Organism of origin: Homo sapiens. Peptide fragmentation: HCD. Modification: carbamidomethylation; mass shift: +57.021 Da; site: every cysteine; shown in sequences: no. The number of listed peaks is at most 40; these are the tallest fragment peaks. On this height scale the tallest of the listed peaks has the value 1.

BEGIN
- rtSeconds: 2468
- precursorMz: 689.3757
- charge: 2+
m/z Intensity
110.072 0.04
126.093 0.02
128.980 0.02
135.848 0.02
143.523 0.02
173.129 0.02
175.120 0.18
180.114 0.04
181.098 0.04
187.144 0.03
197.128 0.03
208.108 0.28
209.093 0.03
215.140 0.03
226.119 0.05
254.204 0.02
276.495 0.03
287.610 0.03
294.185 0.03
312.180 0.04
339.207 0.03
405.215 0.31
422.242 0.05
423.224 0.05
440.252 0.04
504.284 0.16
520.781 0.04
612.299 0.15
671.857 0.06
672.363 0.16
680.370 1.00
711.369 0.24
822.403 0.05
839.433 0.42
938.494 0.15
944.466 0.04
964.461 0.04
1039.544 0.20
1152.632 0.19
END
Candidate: QPITVQVWNHR, probability 0.99
Modifications: none | Molecular formula: C62H96N20O16 | Monoisotopic mass: 1376.7313 Da | Precursor mass error: +4.0 ppm | Explained intensity: 75% | Protein: Calpain-5 (CAPN5, O15484) | Protein's organism: Homo sapiens | Measured neutral mass: 1376.737 Da
Matched peaks:
  680.370 prec-H2O 2+
  839.433 y6
  208.108 b2-H2O
  711.369 y5
  1039.544 y8
  1152.632 y9
  175.120 y1
  938.494 y7
  612.299 y4
  423.224 b4-NH3
  822.403 y6-NH3
  422.242 b4-H2O
  226.119 b2
  110.072 H immonium
  312.180 y2
  440.252 b4
  215.140 IT internal
  339.207 b3
  197.128 IT-H2O internal
  209.093 b2-NH3
  187.144 IT-CO internal